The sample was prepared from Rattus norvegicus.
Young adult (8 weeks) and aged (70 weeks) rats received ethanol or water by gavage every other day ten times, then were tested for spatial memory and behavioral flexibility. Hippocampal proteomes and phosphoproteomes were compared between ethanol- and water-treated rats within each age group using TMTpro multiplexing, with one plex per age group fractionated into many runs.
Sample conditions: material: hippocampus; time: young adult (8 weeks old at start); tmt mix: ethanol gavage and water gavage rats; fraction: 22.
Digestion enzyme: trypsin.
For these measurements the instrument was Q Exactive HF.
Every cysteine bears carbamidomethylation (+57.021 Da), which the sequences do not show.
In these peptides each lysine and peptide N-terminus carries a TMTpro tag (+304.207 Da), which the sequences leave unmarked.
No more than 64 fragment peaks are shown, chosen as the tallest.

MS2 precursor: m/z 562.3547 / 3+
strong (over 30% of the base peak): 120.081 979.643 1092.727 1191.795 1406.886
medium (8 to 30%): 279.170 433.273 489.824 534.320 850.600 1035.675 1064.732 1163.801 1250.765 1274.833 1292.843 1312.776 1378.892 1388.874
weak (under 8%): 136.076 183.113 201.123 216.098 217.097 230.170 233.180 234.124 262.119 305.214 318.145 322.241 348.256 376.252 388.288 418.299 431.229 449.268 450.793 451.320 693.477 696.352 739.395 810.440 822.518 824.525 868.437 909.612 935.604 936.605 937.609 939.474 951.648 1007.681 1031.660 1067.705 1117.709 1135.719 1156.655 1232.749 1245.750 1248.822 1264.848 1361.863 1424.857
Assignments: immonium F = 120.081 | b4 = 1092.727 | b3 = 979.643 | b5 = 1191.795 | b7 = 1406.886 | b6-H2O = 1274.833 | b6 = 1292.843 | a4 = 1064.732 | b2 = 850.600 | y2 = 279.170 | b7-H2O = 1388.874 | a5 = 1163.801 | a7 = 1378.892 | a3 = 951.648 | tag ion = 305.214 | b1 = 418.299 | int. TN = 216.098 | int. NF-CO = 234.124 | int. NF = 262.119 | int. VT-H2O = 183.113 | a6 = 1264.848 | int. VT = 201.123
Peptide call: LKEIVTNFL (0.99)
Formula: C67[13C]14H135N13[15N]4O20; Calculated monoisotopic mass: 1684.0420 Da; Precursor mass error: +0.1 ppm; Intensity explained: 71%; Bonds covered: 7 of 8; Stretches of unproven order: F8-L9